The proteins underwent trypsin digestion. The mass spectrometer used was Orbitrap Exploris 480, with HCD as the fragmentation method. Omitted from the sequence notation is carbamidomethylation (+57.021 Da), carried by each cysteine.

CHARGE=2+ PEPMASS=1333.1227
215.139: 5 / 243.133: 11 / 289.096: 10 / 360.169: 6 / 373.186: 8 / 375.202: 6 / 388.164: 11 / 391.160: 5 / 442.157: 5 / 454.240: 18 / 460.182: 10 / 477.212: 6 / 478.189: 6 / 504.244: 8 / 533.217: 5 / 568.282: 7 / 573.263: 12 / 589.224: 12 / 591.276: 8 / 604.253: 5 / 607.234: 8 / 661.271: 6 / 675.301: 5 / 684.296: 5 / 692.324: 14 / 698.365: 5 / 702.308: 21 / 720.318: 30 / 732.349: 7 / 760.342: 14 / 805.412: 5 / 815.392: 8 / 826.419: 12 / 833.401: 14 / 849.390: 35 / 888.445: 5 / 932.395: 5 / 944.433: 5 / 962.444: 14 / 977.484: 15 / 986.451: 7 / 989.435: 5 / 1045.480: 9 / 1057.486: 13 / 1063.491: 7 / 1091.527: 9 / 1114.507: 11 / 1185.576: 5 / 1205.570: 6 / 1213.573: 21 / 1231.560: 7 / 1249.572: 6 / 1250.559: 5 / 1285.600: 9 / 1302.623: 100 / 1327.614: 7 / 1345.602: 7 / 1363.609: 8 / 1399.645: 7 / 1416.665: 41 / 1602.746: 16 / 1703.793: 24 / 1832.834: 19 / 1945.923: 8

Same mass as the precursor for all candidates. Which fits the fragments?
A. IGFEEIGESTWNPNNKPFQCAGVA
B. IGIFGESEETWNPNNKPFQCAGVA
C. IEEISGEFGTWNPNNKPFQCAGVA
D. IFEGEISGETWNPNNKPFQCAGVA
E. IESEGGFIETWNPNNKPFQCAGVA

E
Matched fragment ions of the b and y series: 14 for A, 15 for B, 14 for C, 16 for D and 18 for E.

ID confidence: 99%
Interpreted peaks: 215.139 a2, 243.133 b2, 289.096 int QC, 373.186 int PFQ, 375.202 int GGFI, 388.164 int CAGV, 391.160 int EGGF, 454.240 int PNNK, 477.212 y5, 533.217 int PFQC, 604.253 int PFQCA, 661.271 int PFQCAG, 692.324 a7, 698.365 int PNNKPF, 702.308 b7-H2O, 720.318 b7, 805.412 a8, 815.392 b8-H2O, 833.401 b8, 849.390 y8, 944.433 b9-H2O, 962.444 b9, 977.484 y9, 1045.480 b10-H2O, 1063.491 b10, 1091.527 y10, 1205.570 y11, 1231.560 b11-H2O, 1249.572 b11, 1285.600 y12-NH3, 1302.623 y12, 1345.602 b12-H2O, 1363.609 b12, 1399.645 y13-NH3, 1416.665 y13, 1602.746 y14, 1703.793 y15, 1832.834 y16, 1945.923 y17